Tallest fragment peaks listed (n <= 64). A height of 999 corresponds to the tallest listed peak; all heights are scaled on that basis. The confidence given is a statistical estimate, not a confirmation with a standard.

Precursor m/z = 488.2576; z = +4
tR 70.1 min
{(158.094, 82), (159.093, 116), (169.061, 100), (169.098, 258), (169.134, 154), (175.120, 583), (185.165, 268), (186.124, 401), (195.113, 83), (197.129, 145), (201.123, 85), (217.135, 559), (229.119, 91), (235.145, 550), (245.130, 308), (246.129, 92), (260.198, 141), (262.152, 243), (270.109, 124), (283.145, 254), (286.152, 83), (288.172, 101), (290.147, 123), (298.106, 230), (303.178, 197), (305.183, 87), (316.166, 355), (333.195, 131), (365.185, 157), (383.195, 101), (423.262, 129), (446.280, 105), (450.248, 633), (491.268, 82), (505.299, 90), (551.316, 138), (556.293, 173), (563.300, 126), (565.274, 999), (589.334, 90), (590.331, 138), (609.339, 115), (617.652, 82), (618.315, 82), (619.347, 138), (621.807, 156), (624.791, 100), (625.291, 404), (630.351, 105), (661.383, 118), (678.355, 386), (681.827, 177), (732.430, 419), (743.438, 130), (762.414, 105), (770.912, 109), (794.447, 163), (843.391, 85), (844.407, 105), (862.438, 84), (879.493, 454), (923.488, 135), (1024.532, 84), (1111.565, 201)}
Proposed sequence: VYFK[Carbamidomethyl]IMSTEDKQYLK
Assignment confidence: leaning
Other contenders: [Carbamidomethyl]-VYFKIMSTEDKQYLK (doubtful)
The fragments leave the site open.
Peak identities, taking the likeliest candidate: 260.20 (y2); 423.26 (y3); 551.32 (y4); 794.45 (y6); 923.49 (y7); 1024.53 (y8); 1111.57 (y9); 556.29 (y9++); 621.81 (y10++); 678.36 (y11++); 770.91 (y12++); 563.30 (y13+++); 617.65 (y14+++); 245.13 (b2-H2O); 235.15 (a2); 446.28 (internal FK[Carbamidomethyl]I); 609.34 (internal YFK[Carbamidomethyl]I)

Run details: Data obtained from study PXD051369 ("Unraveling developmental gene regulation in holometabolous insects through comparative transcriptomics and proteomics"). Biological source: Bombyx mori. Sample details: material: whole animal; time: pupa, day 3 post-pupation; stage: pupa. For digestion, trypsin was used. Mass spectrometer Orbitrap Exploris 480, fragmentation HCD.